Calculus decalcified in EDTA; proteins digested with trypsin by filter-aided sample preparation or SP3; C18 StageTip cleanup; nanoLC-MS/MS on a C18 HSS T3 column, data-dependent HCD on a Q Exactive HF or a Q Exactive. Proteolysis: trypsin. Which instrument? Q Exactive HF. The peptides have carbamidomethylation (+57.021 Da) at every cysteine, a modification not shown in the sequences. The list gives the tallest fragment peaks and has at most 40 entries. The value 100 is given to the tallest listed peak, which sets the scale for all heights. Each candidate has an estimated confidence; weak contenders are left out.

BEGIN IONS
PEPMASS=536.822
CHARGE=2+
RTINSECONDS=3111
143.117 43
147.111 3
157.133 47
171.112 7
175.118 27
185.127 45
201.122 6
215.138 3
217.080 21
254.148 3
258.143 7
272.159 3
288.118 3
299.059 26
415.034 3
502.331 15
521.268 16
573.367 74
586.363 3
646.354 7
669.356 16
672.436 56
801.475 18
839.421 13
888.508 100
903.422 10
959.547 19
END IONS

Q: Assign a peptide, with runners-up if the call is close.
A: LASQ[+0.9840]VATLLR
ID confidence: very high, 99%

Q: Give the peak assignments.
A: 143.117: internal-VA-CO; 157.133: a2; 171.112: internal-VA; 175.118: y1; 185.127: b2; 215.138: internal-TL; 217.080: internal-SQ[+0.9840]; 254.148: b3-H2O; 272.159: b3; 288.118: internal-ASQ[+0.9840]; 502.331: y4; 573.367: y5; 672.436: y6; 801.475: y7; 888.508: y8; 959.547: y9